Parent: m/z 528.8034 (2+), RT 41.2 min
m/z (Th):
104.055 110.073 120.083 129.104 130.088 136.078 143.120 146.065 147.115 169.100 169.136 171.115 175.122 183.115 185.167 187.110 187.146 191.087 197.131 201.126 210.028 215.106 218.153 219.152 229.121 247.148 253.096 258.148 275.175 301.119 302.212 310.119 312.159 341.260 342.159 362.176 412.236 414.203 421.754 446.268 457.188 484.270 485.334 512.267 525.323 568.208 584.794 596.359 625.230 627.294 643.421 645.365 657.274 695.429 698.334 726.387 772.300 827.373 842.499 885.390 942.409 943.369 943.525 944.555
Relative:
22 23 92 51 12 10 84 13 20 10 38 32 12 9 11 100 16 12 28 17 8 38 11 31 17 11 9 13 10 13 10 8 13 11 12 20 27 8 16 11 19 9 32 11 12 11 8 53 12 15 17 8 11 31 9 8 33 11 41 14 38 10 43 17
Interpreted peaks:
- a2, 187.110
- F immonium, 120.083
- y5, 596.359
- y1-H2O, 129.104
- y7, 842.499
- b2, 215.106
- y6, 695.429
- y3, 412.236
- H immonium, 110.073
- b3, 362.176
- y1, 147.115
- y7 2+, 421.754
- y2-NH3, 258.148
- y1-NH3, 130.088
- y4, 525.323
- y2, 275.175
- b6, 645.365
Best hit: DVFVALHQK, confident, 99%
Molecular formula: C49H77N13O13
Precursor mass error: +15.0 ppm
Cleavages seen: 7 of 8
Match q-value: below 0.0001
Neutral mass: 1055.592 Da
Order not shown by the fragments: D1-V2

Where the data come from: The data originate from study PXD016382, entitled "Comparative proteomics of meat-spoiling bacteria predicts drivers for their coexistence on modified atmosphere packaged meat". Experimental condition: material: bacterial cells; medium: meat simulation medium; time: exponential growth phase. The proteins underwent trypsin digestion. How were the spectra acquired? On Q Exactive HF-X, using HCD.